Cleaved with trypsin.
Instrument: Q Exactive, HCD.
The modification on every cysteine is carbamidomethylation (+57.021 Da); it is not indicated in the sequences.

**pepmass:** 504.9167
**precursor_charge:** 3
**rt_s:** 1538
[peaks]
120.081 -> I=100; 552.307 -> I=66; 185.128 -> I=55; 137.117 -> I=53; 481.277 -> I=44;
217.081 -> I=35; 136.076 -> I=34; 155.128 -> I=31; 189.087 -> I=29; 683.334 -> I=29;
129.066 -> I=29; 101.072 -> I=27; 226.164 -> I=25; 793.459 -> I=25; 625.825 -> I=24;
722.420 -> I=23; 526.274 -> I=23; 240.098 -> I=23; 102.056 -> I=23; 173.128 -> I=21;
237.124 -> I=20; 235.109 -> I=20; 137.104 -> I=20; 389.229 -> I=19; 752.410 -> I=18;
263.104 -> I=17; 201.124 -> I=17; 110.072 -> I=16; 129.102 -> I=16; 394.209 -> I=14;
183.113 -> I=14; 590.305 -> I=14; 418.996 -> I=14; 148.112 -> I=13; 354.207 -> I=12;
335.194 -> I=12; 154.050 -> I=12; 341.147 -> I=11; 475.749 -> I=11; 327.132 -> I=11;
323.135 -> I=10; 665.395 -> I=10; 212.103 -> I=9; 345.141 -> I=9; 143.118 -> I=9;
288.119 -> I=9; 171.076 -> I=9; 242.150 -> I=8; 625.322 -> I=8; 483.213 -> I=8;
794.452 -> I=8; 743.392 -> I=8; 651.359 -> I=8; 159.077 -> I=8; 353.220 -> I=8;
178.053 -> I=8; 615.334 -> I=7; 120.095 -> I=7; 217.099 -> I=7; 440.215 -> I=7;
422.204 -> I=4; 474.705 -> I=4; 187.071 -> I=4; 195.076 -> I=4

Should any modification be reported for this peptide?
Yes, this peptide carries a heavy SILAC label on R9 and a heavy SILAC label on R13.

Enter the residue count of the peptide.
The peptide has 13 residues.

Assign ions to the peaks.
101.072 is Q immonium; 102.056 is E immonium; 120.081 is F immonium; 185.128 is y1; 235.109 is a2; 263.104 is b2; 345.141 is int. TGAD; 354.207 is y5²⁺; 475.749 is y8²⁺; 526.274 is y9²⁺; 590.305 is y10²⁺; 625.825 is y11²⁺; 683.334 is y12²⁺

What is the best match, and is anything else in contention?
FDAQTGADR(+10)EVQR(+10) (prob. 99%)

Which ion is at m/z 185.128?
m/z 185.128 is labelled y1, which refers to the last residue (R), charge 1+.

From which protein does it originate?
26S proteasome regulatory subunit 6B (PSMC4, P43686, Homo sapiens), residues 275 to 287.

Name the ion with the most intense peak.
At m/z 120.081: F immonium, corresponding to the immonium ion of phenylalanine.